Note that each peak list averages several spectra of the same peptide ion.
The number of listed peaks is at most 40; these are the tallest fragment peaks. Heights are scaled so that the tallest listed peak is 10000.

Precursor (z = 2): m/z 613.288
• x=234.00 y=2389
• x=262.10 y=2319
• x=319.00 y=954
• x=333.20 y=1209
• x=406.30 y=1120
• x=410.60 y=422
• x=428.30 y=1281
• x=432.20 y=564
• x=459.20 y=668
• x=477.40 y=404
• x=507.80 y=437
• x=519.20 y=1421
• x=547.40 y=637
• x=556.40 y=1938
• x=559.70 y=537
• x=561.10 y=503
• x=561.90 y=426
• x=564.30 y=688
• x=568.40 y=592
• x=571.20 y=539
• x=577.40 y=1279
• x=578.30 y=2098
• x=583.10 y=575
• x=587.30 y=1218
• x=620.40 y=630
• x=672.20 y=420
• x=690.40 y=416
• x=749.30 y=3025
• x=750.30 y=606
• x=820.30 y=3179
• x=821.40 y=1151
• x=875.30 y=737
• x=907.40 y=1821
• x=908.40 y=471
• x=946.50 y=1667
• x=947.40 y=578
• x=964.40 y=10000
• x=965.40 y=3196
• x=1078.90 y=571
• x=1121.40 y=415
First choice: NFGSAETSVGEK [confident]
Modifications: none
Formula: C51H80N14O21
Explained intensity: 78%
Cleavages seen: 9 of 11
From protein: Calnexin-independence factor 1 (cif1, O59792)
Position in protein: 13-24
Labelled peaks:
y3	333.20
y4	432.20
y5	519.20
y6	620.40
y7	749.30
y8	820.30
y8++	410.60
y9	907.40
y10	964.40
y11++	556.40
b2	262.10
b3	319.00
b4	406.30
y10-H2O	946.50
b5-H2O	459.20
b9-H2O	875.30
a2	234.00
a6	578.30
y7 M+1	750.30
y8 M+1	821.40
y9 M+1	908.40
y10 M+1	965.40

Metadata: This one is from Schizosaccharomyces pombe. These are CID spectra. MS2 resolution: low (0.5 m/z tolerance).